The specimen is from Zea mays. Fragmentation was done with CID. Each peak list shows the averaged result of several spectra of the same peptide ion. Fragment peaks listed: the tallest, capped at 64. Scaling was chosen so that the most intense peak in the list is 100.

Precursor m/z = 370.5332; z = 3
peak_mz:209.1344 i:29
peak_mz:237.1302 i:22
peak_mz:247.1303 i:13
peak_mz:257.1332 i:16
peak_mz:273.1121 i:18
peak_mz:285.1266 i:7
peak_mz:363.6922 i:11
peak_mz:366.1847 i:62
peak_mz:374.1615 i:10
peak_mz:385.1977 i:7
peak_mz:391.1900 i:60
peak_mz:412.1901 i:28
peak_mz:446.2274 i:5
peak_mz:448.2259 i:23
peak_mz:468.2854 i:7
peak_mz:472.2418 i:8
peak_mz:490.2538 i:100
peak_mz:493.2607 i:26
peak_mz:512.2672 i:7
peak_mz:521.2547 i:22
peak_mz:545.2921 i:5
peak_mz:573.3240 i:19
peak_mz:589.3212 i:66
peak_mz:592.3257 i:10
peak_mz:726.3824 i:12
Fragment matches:
y4	490.2538
y5	589.3212
b3-H2O	366.1847
y3	391.1900
a2	209.1344
a4	493.2607
b4	521.2547
b2	237.1302
y2-NH3	273.1121
int(FH-CO)	257.1332
y6	726.3824
y6++	363.6922
y3-NH3	374.1615
y4-H2O	472.2418
int(FH)	285.1266
Call: HVFHVVTDR 99%
Calculated monoisotopic mass: 1108.5778 Da